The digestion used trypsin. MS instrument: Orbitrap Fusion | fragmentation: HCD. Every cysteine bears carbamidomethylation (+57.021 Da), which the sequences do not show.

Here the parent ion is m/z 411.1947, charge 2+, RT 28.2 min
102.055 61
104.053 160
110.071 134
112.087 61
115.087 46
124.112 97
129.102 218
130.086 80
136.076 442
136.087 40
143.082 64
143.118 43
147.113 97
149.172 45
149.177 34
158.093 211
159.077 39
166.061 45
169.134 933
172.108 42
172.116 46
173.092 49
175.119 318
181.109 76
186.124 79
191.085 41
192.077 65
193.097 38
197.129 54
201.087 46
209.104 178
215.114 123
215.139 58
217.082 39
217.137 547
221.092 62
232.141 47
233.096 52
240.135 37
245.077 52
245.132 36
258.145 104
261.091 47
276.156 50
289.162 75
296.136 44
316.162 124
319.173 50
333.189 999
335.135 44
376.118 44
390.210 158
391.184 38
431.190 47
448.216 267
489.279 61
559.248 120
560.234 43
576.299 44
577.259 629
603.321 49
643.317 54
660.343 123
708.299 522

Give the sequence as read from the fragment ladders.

The precursor at m/z 411.1947, charge 2+, has a neutral mass of 820.375 Da.

Starting from water plus a proton (19.018), the y series reads from the C-terminus:
y1 175.119: +156.101 = R
y2 232.141: +57.022 = G
y3 333.189: +101.048 = T
y4 448.216: +115.027 = D
y5 577.259: +129.043 = E
y6 708.299: +131.040 = M
From the final y ion to the full peptide (MH+): 113.08 = L/I

IMEDTGR matches; calculated mass 820.375 Da. These steps cannot tell L from I.

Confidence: 99%
Labelled peaks: y3 (333.189) | y5 (577.259) | a2 (217.137) | y6 (708.299) | y1 (175.119) | y4 (448.216) | y1-NH3 (158.093) | immonium M (104.053) | y3-NH3 (316.162) | y2-NH3 (215.114) | y5-H2O (559.248) | immonium E (102.055) | immonium R-NH3 (112.087) | int ME-CO (233.096) | int ED (245.077) | y4-NH3 (431.190) | y2 (232.141) | int ME (261.091) | int MED (376.118) | y5-NH3 (560.234) | int DT (217.082) | int TG (159.077) | b2 (245.132)